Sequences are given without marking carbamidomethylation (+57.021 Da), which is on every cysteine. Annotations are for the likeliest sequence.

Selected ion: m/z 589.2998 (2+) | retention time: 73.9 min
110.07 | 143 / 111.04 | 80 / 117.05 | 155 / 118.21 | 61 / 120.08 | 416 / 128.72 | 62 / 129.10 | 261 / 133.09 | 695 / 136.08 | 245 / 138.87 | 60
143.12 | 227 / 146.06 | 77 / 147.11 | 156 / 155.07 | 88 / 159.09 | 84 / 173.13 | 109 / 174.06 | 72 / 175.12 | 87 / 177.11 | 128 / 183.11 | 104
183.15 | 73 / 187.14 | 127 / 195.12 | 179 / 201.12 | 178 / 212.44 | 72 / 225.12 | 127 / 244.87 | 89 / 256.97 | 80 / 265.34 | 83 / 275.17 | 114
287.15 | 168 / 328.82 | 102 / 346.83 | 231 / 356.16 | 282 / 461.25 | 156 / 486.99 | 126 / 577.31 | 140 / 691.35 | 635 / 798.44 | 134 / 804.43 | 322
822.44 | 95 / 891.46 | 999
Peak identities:
147.11	y1
275.17	y2
461.25	y3
691.35	y5
804.43	y6
891.46	y7
174.06	b1
287.15	b2
129.10	y1-H2O
356.16	b3-H2O
146.06	a1
159.09	Imm-W
Proposed sequence: [Acetyl]-MISITEWQK (prob. 99%)
Mods: acetylation on the N-terminus
Molecular formula: C53H84N12O16S
Intensity explained: 43%
Bond coverage: 7 of 8
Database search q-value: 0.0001
From protein: Vesicle transport protein GOT1A (GOLT1A, Q6ZVE7)
Protein's organism: Homo sapiens
Measured neutral mass: 1176.585 Da
Order not fixed by the main ion series: T5-E6

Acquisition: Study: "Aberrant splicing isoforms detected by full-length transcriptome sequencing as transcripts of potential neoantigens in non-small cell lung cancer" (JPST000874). The sample originates from Homo sapiens. Experimental condition: material: cultured cells; health: non-small cell lung cancer; strain: VMRC-LCD; extract: tryptic peptides, SCX-StageTip fractionated. Peptides were produced with trypsin as the protease. The instrument was Orbitrap Fusion Lumos.